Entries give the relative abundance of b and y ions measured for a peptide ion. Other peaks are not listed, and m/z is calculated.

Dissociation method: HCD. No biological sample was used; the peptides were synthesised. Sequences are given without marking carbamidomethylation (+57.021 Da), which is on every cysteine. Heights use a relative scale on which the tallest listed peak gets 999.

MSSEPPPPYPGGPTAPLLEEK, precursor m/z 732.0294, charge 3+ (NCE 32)
147.113 378 y1
219.080 395 b2
276.155 371 y2
364.713 199 y6++
405.198 216 y3
435.154 195 b4
518.282 215 y4
532.207 214 b5
604.830 268 y12++
629.260 382 b6
726.313 216 b7
728.419 999 y6
783.414 539 y15++
831.940 197 y16++
880.467 409 y17++
986.429 194 b9

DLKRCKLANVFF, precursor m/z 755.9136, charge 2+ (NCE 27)
166.086 61 y1
229.118 15 b2
313.155 90 y2
493.284 17 b8++
526.266 15 y4
550.306 159 b9++
599.840 999 b10++
641.858 18 y10++
673.374 864 b11++
698.400 133 y11++
801.440 38 b6
914.524 62 b7
985.561 58 b8
1099.604 34 b9
1154.614 20 y9
1198.672 32 b10

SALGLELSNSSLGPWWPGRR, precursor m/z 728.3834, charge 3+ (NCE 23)
159.076 116 b2
175.119 10 y1
243.151 16 y4++
272.160 114 b3
329.182 135 b4
442.266 113 b5
506.267 34 y8++
562.809 13 y9++
571.309 90 b6
606.325 16 y10++
649.841 43 y11++
671.374 14 y5
684.393 61 b7
706.863 212 y12++
750.379 522 y13++
771.425 37 b8
806.921 490 y14++
871.442 805 y15++
927.984 237 y16++
956.495 999 y17++
1013.037 242 y18++

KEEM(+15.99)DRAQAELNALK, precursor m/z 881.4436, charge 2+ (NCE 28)
147.113 163 y1
260.197 181 y2
331.234 137 y3
445.277 173 y4
558.361 199 y5
602.767 70 b10++
649.250 79 b5
659.309 84 b11++
687.404 67 y6
716.330 382 b12++
751.849 999 b13++
752.875 223 y13++
805.351 50 b6
808.391 852 b14++
817.396 288 y14++
1075.484 57 b9
1113.637 70 y10
1204.526 130 b10
1317.610 67 b11
1431.653 86 b12
1502.690 50 b13